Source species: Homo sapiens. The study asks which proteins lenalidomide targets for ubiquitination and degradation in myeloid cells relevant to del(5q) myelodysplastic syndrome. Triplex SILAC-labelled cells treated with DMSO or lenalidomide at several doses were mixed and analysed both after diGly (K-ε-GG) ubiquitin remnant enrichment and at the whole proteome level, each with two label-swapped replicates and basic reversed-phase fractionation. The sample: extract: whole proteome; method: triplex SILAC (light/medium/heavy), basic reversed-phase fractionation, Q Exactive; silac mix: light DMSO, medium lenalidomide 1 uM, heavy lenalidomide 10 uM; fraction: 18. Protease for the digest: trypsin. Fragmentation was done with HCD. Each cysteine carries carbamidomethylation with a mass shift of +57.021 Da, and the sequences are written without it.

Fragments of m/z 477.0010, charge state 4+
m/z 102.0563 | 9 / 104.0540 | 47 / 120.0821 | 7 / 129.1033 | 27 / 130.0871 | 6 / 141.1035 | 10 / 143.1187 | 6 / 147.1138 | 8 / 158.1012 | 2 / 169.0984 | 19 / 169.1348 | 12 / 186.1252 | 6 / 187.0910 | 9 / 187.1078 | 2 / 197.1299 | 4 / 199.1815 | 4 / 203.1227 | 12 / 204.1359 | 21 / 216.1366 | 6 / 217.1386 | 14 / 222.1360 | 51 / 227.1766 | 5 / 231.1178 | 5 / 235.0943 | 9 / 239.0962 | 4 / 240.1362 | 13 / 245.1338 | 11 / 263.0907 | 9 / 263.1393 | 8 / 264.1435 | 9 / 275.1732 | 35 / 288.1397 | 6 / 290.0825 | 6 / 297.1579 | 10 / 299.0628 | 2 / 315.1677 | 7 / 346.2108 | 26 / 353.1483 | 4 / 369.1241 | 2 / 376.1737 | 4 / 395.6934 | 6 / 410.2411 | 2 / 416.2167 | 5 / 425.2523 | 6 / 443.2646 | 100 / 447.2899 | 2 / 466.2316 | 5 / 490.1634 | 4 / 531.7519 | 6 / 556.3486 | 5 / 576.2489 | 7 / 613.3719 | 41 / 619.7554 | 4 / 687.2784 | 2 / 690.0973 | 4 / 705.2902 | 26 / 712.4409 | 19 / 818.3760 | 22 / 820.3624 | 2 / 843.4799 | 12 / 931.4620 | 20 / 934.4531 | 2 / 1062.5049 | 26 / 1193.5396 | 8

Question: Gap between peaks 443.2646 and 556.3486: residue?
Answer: A residue mass of 113.0841, that of leucine or isoleucine (L/I), matches the observed gap of 113.0840.

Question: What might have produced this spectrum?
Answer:
  SKAECEILMMVGLPAAGK	99%

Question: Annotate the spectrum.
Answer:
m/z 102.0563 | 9 [immonium E] / 104.0540 | 47 [immonium M] / 120.0821 | 7 [?] / 129.1033 | 27 [y1-H2O] / 130.0871 | 6 [y1-NH3] / 141.1035 | 10 [internal PA-CO] / 143.1187 | 6 [?] / 147.1138 | 8 [y1] / 158.1012 | 2 [?] / 169.0984 | 19 [internal PA] / 169.1348 | 12 [?] / 186.1252 | 6 [y2-H2O] / 187.0910 | 9 [?] / 187.1078 | 2 [y2-NH3] / 197.1299 | 4 [?] / 199.1815 | 4 [internal IL-CO] / 203.1227 | 12 [internal MV-CO] / 204.1359 | 21 [y2] / 216.1366 | 6 [b2] / 217.1386 | 14 [internal LM-CO] / 222.1360 | 51 [y5++] / 227.1766 | 5 [internal IL] / 231.1178 | 5 [internal MV] / 235.0943 | 9 [internal MM-CO] / 239.0962 | 4 [?] / 240.1362 | 13 [internal PAA] / 245.1338 | 11 [internal LM] / 263.0907 | 9 [internal MM] / 263.1393 | 8 [?] / 264.1435 | 9 [?] / 275.1732 | 35 [y3] / 288.1397 | 6 [internal MVG] / 290.0825 | 6 [internal EC] / 297.1579 | 10 [internal PAAG] / 299.0628 | 2 [?] / 315.1677 | 7 [?] / 346.2108 | 26 [y4] / 353.1483 | 4 [b6++] / 369.1241 | 2 [?] / 376.1737 | 4 [internal LMM] / 395.6934 | 6 [?] / 410.2411 | 2 [?] / 416.2167 | 5 [b4] / 425.2523 | 6 [?] / 443.2646 | 100 [y5] / 447.2899 | 2 [?] / 466.2316 | 5 [b8++] / 490.1634 | 4 [internal AECE] / 531.7519 | 6 [b9++] / 556.3486 | 5 [y6] / 576.2489 | 7 [b5] / 613.3719 | 41 [y7] / 619.7554 | 4 [?] / 687.2784 | 2 [b6-H2O] / 690.0973 | 4 [?] / 705.2902 | 26 [b6] / 712.4409 | 19 [y8] / 818.3760 | 22 [b7] / 820.3624 | 2 [?] / 843.4799 | 12 [y9] / 931.4620 | 20 [b8] / 934.4531 | 2 [?] / 1062.5049 | 26 [b9] / 1193.5396 | 8 [b10]

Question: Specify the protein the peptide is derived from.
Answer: Heterogeneous nuclear ribonucleoprotein U-like protein 1 (HNRNPUL1, Q9BUJ2), residues 417 to 434.

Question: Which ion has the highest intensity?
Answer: m/z 443.2646 corresponds to y5, i.e. the last 5 residues (PAAGK), charge 1+.

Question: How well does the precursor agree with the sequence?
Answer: Calc. m/z 476.9965, error +9.4 ppm.

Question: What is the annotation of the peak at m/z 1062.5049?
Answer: It is b9 at m/z 1062.5049: the first 9 residues (SKAECEILM), charge 1+.